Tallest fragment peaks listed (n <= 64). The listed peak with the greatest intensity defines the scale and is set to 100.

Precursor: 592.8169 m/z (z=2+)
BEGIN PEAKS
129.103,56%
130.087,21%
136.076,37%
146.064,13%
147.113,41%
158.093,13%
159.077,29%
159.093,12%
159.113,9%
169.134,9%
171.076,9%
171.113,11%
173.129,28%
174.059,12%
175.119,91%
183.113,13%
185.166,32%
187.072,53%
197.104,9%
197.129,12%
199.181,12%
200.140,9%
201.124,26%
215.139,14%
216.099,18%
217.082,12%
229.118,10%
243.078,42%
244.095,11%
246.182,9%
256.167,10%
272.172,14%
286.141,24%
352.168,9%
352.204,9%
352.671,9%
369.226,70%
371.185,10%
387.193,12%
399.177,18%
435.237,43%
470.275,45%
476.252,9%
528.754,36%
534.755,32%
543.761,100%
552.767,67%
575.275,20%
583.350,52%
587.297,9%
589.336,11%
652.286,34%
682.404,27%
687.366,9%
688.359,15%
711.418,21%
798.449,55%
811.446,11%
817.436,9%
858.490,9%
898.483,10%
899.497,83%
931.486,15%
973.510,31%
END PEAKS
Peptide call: DAVTSQITPPR (almost certain)
Molecular formula: C50H85N15O18
Matched intensity: 32%
From protein: Dymeclin (A0A8R1WLK8)
Species: Bombyx mori
Annotated peaks: y1+ 175.119, y8+ 899.497, y3+ 369.226, y7+ 798.449, b2+ 187.072, y4+ 470.275, a2+ 159.077, b3+ 286.141, y6+ 711.418, y2+ 272.172, y1-NH3+ 158.093, b4+ 387.193

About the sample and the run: The sample was prepared from Bombyx mori. Sample details: material: whole animal; time: pupa, day 3 post-pupation; stage: pupa. The proteins were cleaved with trypsin. The fragmentation method was HCD, and the measurements were made on Orbitrap Exploris 480.